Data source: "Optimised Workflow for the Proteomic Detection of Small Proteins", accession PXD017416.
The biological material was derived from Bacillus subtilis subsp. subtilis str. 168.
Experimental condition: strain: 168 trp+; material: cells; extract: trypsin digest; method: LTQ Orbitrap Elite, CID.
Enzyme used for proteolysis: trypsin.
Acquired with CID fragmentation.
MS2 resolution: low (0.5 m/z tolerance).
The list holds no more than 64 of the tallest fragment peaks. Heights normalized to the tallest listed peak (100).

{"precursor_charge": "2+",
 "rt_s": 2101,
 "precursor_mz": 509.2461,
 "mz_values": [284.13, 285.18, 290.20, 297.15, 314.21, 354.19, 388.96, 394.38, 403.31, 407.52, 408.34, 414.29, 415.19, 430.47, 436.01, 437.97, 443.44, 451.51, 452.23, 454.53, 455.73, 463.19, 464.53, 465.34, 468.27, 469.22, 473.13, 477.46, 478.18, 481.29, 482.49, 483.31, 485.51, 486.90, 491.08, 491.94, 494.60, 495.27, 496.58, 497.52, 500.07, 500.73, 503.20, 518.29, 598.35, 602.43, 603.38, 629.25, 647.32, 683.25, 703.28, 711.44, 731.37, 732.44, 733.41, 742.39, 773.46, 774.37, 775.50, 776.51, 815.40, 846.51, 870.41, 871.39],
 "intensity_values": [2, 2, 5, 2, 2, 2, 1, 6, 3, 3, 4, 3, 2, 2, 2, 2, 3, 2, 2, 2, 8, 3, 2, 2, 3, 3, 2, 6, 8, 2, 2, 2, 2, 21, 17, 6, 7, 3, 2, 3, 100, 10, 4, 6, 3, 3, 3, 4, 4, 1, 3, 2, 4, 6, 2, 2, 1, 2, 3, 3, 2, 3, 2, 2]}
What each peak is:
mz,ion
290.20,y2 +DR
403.31,y3 +I
518.29,y4 +D
647.32,y5 +E
629.25,y5-H2O
483.31,b4-NH3
598.35,b5-NH3
711.44,b6-NH3
500.07,prec-H2O++
Candidates:
  QLEEDIDR (98%)
Error: +0.2 ppm
From protein: Chromosome partition protein Smc (smc, P51834)
Organism: Bacillus subtilis
Observed mass: 1016.478 Da